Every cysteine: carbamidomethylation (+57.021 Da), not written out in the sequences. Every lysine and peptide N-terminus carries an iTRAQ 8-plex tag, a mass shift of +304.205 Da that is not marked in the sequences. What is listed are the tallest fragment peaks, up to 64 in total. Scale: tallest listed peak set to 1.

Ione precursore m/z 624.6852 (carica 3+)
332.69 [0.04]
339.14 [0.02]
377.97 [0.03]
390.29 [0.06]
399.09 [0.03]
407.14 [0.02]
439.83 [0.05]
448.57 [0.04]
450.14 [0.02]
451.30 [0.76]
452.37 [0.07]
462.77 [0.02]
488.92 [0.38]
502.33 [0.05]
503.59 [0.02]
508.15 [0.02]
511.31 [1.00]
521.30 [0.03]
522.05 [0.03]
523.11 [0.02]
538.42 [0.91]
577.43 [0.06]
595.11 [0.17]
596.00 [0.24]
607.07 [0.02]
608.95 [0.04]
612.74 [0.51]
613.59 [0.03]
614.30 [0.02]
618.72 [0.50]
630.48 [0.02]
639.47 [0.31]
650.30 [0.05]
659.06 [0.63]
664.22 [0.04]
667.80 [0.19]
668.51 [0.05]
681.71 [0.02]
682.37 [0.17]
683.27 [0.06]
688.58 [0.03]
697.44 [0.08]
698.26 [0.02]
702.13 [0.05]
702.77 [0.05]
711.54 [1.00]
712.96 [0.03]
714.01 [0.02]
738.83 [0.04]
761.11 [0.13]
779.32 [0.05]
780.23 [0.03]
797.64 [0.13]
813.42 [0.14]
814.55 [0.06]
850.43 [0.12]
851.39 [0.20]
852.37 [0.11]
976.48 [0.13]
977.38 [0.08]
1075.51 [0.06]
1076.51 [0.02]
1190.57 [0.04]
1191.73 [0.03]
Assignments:
451.30 y1 +K
682.37 y4 +SGS
399.09 y5++ +D
650.30 b3 +VVF
813.42 b4 +Y
976.48 b5 +Y
488.92 b5++
1075.51 b6 +V
1190.57 b7 +D
596.00 b7++
639.47 b8++ +S
667.80 b9++ +G
711.54 b10++ +S
659.06 b9-H2O++
538.42 b6++ or y2
618.72 precursor-H2O+++
452.37 y1 M+1
683.27 y4 M+1
814.55 b4 M+1
977.38 b5 M+1
1076.51 b6 M+1
1191.73 b7 M+1
Sequence: VVFYYVDSGSK - confident
Modifications: only the fixed ones
Chemical formula: C74[13C]14H134N18[15N]2O24
Theoretical neutral mass: 1871.0290 Da
Precursor error: +2.5 ppm
Matched intensity: 62%
Cleavages seen: 8 of 10
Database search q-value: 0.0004
Residues the ladder does not order: V1-F3

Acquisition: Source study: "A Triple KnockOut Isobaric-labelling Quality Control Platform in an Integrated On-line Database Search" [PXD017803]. The sample was obtained from Saccharomyces cerevisiae. The protein sample was treated with trypsin for digestion. Acquired with CID fragmentation. Fragment tolerance: 0.5 m/z.